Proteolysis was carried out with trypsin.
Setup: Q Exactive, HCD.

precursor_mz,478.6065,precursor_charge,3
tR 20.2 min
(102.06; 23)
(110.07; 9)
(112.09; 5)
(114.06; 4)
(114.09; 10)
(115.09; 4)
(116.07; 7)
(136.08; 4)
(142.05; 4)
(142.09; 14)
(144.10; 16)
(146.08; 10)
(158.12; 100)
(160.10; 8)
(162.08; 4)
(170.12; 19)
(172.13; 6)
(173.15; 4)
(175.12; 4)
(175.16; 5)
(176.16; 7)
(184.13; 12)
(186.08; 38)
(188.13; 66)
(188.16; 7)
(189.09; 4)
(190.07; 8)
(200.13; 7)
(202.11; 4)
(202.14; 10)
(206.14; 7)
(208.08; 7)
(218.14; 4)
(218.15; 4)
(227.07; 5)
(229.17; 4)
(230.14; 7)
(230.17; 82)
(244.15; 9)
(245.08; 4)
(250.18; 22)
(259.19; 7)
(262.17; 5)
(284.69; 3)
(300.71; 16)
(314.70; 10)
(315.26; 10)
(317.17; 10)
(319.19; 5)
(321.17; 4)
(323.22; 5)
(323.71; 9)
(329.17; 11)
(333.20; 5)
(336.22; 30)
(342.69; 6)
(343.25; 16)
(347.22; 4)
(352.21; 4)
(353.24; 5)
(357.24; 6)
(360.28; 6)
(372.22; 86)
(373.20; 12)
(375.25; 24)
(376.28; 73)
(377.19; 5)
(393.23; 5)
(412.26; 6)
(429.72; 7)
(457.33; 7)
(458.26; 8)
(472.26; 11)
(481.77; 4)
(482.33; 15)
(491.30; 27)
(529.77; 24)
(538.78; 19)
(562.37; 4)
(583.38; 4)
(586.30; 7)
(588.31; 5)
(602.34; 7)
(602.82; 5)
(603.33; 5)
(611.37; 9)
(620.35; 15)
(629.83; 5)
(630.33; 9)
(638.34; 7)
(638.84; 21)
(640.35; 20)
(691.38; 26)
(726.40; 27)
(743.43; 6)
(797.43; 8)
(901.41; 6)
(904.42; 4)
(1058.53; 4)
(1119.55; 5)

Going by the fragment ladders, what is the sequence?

A neutral mass of 1432.798 Da follows from the precursor at m/z 478.6065 with charge 3+.

y series from the C-terminal end, starting value H2O + H+ (19.018):
y1 376.28: +357.26 = K(+229.16)
y2 491.30: +115.02 = D
y3 620.35: +129.05 = E
y4 691.38: +71.03 = A
Delta mass, final y ion to intact peptide (MH+): 742.42 = an open gap

The b series is read from the N-terminus and starts from a proton (1.007):
b1 343.25: +342.24 = L/I with the terminal +229.16
b? 743.43: +400.18 = an open gap
b? 1058.53: +315.10 = an open gap
The last b ion falls 357.26 short of MH+ minus water, which corresponds to K(+229.16)

The steps fix (tmt)-L[400.18]AEDK(tmt), where a mass stands for residues that they leave open. L is written for L/I.

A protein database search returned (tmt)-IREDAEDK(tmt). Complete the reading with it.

RED accounts for the 400.18 gap (calc. 400.171).
Its calculated mass is 1432.793 Da, and the precursor gives 1432.798.

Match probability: 99%
Ions assigned:
mz,ion
376.28,y1 +K(tmt)
491.30,y2 +D
620.35,y3 +E
691.38,y4 +A
343.25,b1 +(tmt)-I
250.18,b2 2+ +R
314.70,b3 2+ +E
743.43,b4 +D
372.22,b4 2+
472.26,b6 2+ +AE
1058.53,b7 +D
529.77,b7 2+
602.34,y3-H2O
482.33,b2-NH3
611.37,b3-NH3
726.40,b4-NH3
797.43,b5-NH3
315.26,a1
102.06,E immonium
112.09,R-NH3 immonium
230.17,whole tag